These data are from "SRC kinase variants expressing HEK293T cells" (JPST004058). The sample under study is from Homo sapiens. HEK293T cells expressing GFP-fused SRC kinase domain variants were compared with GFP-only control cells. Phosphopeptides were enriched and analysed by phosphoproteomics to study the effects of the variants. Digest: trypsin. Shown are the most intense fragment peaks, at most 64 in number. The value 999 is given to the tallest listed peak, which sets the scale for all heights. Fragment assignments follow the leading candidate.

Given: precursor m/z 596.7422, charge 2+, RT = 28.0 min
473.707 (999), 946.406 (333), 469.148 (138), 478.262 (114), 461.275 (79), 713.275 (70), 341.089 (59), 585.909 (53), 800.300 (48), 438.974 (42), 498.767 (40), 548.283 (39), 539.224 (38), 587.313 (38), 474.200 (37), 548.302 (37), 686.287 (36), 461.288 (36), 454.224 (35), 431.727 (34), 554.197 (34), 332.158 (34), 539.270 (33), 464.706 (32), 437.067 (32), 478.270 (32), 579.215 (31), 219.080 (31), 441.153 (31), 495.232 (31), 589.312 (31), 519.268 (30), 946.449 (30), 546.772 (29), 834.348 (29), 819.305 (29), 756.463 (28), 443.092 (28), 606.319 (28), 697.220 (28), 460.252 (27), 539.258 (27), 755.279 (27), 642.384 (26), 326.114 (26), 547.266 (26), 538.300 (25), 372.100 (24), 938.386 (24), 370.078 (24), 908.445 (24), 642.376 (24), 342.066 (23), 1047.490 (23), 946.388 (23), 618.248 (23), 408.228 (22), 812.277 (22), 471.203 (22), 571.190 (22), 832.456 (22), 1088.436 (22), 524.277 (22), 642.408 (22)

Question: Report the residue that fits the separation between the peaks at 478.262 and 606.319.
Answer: The match is glutamine (Q): gap 128.057, residue mass 128.059.

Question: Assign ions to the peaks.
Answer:
| m/z | ion |
|---|---|
| 478.26 | y4 |
| 606.32 | y5 |
| 946.41 | y7 |
| 473.71 | y7^2+ |
| 539.22 | y8^2+ |
| 812.28 | b6 |
| 460.25 | y4-H2O |
| 464.71 | y7-H2O^2+ |
| 326.11 | b3-H2O |
| 219.08 | a2 |
| 332.16 | PFS internal |
| 341.09 | PY[Phospho] internal |
| 469.15 | PY[Phospho]Q internal |
| 800.30 | PY[Phospho]QPFS internal |

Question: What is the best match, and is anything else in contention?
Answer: DMPY[Phospho]QPFSK [99%]

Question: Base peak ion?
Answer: The ion at m/z 473.707 is y7^2+, corresponding to the last 7 residues (PYQPFSK), charge 2+.

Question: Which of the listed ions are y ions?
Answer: y4, y5, y7 and y8.